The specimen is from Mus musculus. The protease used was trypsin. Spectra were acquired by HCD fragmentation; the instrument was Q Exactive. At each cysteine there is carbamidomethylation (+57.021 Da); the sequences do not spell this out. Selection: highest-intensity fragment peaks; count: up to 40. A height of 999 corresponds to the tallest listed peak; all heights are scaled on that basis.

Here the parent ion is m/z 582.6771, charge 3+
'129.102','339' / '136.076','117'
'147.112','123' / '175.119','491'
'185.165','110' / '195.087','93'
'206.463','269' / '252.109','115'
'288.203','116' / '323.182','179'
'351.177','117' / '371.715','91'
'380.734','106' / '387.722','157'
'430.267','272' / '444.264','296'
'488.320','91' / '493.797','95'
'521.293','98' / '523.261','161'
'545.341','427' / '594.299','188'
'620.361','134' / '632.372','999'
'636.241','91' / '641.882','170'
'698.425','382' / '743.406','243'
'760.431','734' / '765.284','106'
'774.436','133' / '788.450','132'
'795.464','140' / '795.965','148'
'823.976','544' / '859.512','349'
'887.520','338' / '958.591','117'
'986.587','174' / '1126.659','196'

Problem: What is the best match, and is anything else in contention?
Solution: VGGHLRPGIVQSGSIIR, probability 0.99

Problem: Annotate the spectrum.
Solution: 632.372 (y(6)+); 760.431 (y(7)+); 823.976 (y(16)++); 175.119 (y(1)+); 545.341 (y(5)+); 698.425 (y(13)++); 129.102 (a(2)+); 887.520 (b(9)+); 444.264 (b(9)++); 743.406 (y(7)-NH3+); 1126.659 (y(11)+); 323.182 (a(4)+); 986.587 (b(10)+); 641.882 (y(12)++); 387.722 (b(8)++); 795.965 (y(15)++ isotope); 795.464 (y(15)++); 620.361 (b(6)+); 774.436 (b(8)+); 958.591 (a(10)+); 351.177 (b(4)+); 288.203 (y(2)+); 252.109 (GGH internal); 493.797 (b(10)++); 195.087 (GH internal); 371.715 (y(7)-H2O++); 488.320 (y(4)+)

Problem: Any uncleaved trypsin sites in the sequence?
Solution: No missed sites.

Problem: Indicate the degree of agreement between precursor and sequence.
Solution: The m/z should be 582.6760 in theory, so the error is +2.0 ppm.

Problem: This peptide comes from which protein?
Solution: Basement membrane-specific heparan sulfate proteoglycan core protein (Hspg2, E9PZ16), residues 3521 to 3537.

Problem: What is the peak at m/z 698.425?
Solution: The ion observed at m/z 698.425 is y(13)++. It represents the last 13 residues (LRPGIVQSGSIIR), charge 2+.